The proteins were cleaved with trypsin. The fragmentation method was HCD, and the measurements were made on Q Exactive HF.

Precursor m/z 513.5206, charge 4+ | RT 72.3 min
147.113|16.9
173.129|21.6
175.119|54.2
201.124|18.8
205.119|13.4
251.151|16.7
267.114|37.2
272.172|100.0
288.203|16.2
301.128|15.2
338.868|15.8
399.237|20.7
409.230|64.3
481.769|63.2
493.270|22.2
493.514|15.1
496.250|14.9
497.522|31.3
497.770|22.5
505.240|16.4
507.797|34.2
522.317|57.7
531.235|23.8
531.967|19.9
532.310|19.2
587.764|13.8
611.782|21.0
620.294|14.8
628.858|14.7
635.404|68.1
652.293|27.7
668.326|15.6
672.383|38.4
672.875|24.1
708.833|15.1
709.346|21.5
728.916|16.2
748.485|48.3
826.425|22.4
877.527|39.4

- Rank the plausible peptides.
  M(+15.99)FYHISLEHEILLHPR [very strong, 99%]

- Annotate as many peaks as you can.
  173.129 (int(IS-28)), 175.119 (y1), 201.124 (int(IS)), 205.119 (y3(2+)), 251.151 (int(HI)), 267.114 (a2), 272.172 (y2), 301.128 (int(YH)), 338.868 (y8(3+)), 409.230 (y3), 497.522 (p-64(4+)), 497.770 (p-64(4+) isotope), 507.797 (y8(2+)), 522.317 (y4), 531.235 (b4-64), 531.967 (y13(3+)), 587.764 (b9(2+)), 628.858 (y10(2+)), 635.404 (y5), 652.293 (b10(2+)), 672.383 (y11(2+)), 708.833 (b11(2+)), 728.916 (y12(2+)), 748.485 (y6), 877.527 (y7)